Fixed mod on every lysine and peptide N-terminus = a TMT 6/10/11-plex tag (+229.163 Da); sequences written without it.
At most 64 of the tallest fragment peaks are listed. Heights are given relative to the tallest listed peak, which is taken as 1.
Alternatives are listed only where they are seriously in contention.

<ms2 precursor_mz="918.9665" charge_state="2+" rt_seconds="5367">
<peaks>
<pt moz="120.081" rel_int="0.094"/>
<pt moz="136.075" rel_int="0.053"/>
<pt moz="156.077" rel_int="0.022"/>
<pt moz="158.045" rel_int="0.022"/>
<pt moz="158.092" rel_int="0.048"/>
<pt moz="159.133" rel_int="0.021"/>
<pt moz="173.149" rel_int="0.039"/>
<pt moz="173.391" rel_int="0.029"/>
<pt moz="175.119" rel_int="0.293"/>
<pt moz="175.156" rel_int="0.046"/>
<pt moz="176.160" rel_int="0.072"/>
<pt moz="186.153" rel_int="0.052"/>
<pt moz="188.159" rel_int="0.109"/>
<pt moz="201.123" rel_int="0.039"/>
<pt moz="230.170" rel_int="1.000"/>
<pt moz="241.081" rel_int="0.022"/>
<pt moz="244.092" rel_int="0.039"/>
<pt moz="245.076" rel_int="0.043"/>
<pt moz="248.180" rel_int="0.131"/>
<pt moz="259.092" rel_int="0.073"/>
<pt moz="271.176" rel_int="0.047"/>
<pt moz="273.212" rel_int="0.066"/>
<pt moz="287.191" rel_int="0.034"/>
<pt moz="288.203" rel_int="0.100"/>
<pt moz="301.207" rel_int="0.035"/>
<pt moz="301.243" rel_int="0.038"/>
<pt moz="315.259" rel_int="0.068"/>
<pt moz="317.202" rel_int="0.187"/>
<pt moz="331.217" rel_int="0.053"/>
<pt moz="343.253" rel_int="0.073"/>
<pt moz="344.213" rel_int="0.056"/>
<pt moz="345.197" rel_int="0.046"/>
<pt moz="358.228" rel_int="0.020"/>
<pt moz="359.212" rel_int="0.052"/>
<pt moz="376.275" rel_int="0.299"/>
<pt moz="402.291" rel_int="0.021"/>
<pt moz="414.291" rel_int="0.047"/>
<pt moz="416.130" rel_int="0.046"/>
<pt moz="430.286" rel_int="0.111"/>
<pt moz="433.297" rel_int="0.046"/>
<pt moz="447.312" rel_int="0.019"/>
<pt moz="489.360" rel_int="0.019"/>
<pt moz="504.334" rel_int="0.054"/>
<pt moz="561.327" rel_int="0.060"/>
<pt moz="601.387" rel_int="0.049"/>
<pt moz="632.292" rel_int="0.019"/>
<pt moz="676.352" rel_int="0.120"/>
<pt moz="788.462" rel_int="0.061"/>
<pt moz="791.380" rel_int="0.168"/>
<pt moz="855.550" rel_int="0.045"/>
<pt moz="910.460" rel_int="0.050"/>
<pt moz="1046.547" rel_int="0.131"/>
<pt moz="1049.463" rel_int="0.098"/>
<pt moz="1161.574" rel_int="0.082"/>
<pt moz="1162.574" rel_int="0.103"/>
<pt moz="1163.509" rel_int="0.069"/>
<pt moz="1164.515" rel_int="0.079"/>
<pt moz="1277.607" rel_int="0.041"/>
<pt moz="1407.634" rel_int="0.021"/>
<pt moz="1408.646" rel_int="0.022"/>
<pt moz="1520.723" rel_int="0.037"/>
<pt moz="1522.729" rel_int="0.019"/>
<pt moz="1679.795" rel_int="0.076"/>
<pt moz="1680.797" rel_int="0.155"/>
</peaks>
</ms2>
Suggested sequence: SLMDDEENVSSLLR - confident, 99%
Molecular formula: C73[13C]4H130N19[15N]O29S
Error: +2.5 ppm
Bonds covered: 9 of 13
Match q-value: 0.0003
Residues whose order the peaks leave open: V9-L12
Interpreted peaks:
175.119 → y(1) +R
288.203 → y(2) +L
788.462 → y(7)
1046.547 → y(9) +EE
1161.574 → y(10) +D
1407.634 → y(12) +MD
1520.723 → y(13) +L
317.202 → b(1) +S
430.286 → b(2) +L
561.327 → b(3) +M
676.352 → b(4) +D
791.380 → b(5) +D
1049.463 → b(7) +EE
1163.509 → b(8) +N
158.092 → y(1)-NH3
271.176 → y(2)-NH3
402.291 → a(2)
230.170 → intact tag
1162.574 → y(10) isotope
1164.515 → b(8) isotope
1408.646 → y(12) isotope

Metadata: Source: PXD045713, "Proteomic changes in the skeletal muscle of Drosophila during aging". The sample was prepared from Drosophila melanogaster. Recorded for this sample: run type: fraction series; strain: w1118; material: thorax (skeletal muscle), male; mixed conditions: age 1 week and 8 weeks; fraction: 10. Peptides were generated by digestion with trypsin. Tandem mass spectra were obtained on Orbitrap Fusion by means of HCD fragmentation.